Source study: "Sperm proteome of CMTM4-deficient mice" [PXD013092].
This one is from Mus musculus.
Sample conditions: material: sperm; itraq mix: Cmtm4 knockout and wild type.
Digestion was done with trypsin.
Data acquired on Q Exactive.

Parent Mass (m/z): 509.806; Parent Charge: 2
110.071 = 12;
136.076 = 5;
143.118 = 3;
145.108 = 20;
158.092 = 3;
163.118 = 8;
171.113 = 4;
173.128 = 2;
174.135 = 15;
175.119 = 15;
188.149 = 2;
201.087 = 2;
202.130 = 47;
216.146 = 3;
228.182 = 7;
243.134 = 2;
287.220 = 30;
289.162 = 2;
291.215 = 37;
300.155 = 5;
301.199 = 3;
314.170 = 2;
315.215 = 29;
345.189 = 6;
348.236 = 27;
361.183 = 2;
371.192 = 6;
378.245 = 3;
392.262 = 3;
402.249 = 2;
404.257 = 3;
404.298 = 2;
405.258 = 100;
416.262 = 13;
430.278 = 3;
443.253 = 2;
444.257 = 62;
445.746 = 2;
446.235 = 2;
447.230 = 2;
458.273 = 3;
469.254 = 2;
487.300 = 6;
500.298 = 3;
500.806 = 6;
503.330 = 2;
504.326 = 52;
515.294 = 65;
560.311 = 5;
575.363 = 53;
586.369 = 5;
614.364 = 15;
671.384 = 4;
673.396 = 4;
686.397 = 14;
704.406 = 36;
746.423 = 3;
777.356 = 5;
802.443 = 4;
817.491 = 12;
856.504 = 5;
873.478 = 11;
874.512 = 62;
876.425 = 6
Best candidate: [iTRAQ4plex]-GIEAVGGK[iTRAQ4plex] 0.90
PTMs: an iTRAQ 4-plex tag on the N-terminus and an iTRAQ 4-plex tag on K8
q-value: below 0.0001
Source protein: Cytochrome b-c1 complex subunit 2, mitochondrial (Uqcrc2, Q9DB77)
Position in protein: 102-109
Precursor neutral mass: 1017.597 Da
Order taken from the database: none
Peak assignments: 291.22 = y1, 348.24 = y2, 405.26 = y3, 504.33 = y4, 575.36 = y5, 704.41 = y6, 817.49 = y7, 202.13 = b1, 315.22 = b2, 444.26 = b3, 515.29 = b4, 614.36 = b5, 671.38 = b6, 487.30 = y4-NH3, 686.40 = y6-H2O, 174.14 = a1, 287.22 = a2, 416.26 = a3, 586.37 = a5, 500.81 = prec-H2O 2+, 143.12 = AV-CO internal, 171.11 = AV internal, 201.09 = EA internal, 243.13 = IE internal, 300.16 = EAV internal, 314.17 = IEA internal, 145.11 = cleaved tag